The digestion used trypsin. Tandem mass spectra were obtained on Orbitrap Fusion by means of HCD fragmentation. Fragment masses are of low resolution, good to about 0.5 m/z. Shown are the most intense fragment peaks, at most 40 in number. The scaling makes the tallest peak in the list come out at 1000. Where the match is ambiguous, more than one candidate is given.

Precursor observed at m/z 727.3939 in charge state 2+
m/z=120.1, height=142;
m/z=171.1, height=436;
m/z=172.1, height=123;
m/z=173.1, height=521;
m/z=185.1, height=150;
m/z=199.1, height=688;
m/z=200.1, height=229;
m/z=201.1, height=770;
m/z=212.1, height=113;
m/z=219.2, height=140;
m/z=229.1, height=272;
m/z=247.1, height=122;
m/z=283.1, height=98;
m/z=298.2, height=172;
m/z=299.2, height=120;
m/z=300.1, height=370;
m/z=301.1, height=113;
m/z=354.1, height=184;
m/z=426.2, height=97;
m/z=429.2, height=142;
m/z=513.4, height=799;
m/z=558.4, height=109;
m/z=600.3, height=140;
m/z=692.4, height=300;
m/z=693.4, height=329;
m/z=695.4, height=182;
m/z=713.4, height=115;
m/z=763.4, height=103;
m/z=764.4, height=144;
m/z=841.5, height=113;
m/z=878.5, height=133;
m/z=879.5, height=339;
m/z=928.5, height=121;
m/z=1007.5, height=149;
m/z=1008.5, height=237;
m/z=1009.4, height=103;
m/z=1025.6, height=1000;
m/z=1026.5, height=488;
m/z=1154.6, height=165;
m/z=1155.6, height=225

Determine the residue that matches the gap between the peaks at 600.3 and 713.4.
The distance between the peaks is 113.1, which fits the residue mass of leucine or isoleucine (L/I), 113.1.

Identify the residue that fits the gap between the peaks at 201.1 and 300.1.
The interval measures 99.0 and matches valine (V), residue mass 99.1.

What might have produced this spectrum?
SIVEPSGALSVAGMK(+8.01) (confident, 99%)

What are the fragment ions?
y11 = 1025.6, y5 or y11++ = 513.4, b2 = 201.1, a2 = 173.1, y11 isotope = 1026.5, b3 = 300.1, y11-NH3 = 1008.5, y7-H2O = 695.4, y12 = 1154.6, y11-H2O = 1007.5, b4 = 429.2, y6 = 600.3, y10 = 928.5, y7 = 713.4, y9 = 841.5, y11-NH3 isotope = 1009.4, b3-NH3 = 283.1

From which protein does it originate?
Threonine dehydratase, mitochondrial (ILV1, P00927), residues 333 to 347.

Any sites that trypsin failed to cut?
No missed cleavages.

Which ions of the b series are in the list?
b2, b3 and b4.

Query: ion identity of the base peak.
Identity of m/z 1025.6: y11 - the last 11 residues (PSGALSVAGMK), charge 1+.